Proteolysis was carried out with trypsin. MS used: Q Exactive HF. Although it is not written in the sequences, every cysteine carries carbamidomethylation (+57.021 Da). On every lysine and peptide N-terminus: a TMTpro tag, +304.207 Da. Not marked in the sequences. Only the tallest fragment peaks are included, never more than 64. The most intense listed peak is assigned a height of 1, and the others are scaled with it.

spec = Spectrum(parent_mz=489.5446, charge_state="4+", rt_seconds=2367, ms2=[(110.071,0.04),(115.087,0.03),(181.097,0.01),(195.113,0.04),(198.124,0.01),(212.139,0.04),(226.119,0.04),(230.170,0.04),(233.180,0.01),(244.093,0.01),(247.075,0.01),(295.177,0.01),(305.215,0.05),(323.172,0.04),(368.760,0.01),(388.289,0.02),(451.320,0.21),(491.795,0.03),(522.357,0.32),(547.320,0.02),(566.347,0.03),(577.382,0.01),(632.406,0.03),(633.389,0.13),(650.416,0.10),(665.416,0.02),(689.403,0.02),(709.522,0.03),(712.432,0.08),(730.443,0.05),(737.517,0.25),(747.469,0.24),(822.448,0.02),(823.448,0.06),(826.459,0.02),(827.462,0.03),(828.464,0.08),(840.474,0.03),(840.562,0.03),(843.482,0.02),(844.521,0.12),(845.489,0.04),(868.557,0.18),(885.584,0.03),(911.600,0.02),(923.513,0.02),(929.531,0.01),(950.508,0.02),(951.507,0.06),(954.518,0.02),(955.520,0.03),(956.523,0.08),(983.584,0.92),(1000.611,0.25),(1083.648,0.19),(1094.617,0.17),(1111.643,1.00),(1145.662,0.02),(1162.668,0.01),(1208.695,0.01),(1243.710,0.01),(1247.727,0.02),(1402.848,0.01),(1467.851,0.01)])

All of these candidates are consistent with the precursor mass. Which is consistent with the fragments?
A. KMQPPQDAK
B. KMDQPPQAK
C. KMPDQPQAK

Option B: KMDQPPQAK.

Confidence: 0.99
Assignments:
| m/z | ion |
|---|---|
| 195.113 | int(PP) |
| 198.124 | int(QP-CO) |
| 226.119 | int(QP) |
| 244.093 | int(DQ) |
| 247.075 | int(MD) |
| 305.215 | tag ion |
| 323.172 | int(QPP) |
| 451.320 | y1 |
| 522.357 | y2 |
| 547.320 | b4-H2O^2 |
| 632.406 | y3-H2O |
| 633.389 | y3-NH3 |
| 650.416 | y3 |
| 709.522 | a1 |
| 730.443 | y4-NH3 |
| 737.517 | b1 |
| 747.469 | y4 |
| 840.562 | a2 |
| 844.521 | y5 |
| 868.557 | b2 |
| 983.584 | b3 |
| 1083.648 | a4 |
| 1094.617 | b4-NH3 |
| 1111.643 | b4 |
| 1208.695 | b5 |